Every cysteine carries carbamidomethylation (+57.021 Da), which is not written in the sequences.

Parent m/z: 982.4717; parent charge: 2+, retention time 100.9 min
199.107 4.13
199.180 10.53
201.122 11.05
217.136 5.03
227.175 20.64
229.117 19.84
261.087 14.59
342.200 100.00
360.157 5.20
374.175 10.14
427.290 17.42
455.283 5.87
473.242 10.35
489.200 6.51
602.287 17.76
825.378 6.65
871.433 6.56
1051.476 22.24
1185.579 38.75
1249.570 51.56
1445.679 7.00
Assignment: LLDIMEPTPETMDSLMK
Chance of being right: 0.90
Formula: C84H142N18O29S3
Monoisotopic mass: 1962.9352 Da
Error: -3.2 ppm
Backbone bonds with an ion: 6 of 16
Measured neutral mass: 1962.929 Da
Matched peaks:
internal PT 199.107
a2 199.180
internal SL 201.122
b2 227.175
internal LD 229.117
internal ME 261.087
b3 342.200
internal DIM 360.157
internal IME 374.175
a4 427.290
b4 455.283
internal LDIM 473.242
internal DIME 489.200
y7 825.378
y9 1051.476
y11 1249.570

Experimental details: The sample under study is from Nitrospira marina Nb-295. Filtered fixed cells lysed in SDS buffer; tube-gel trypsin digestion with reduction/alkylation; nanoLC C18 160 min gradient on Q Exactive Orbitrap, data-dependent top 15 MS/MS, m/z 380-1580. Experimental condition: strain: Nb-295; material: cells. Proteins were digested with trypsin. Instrument = Q Exactive.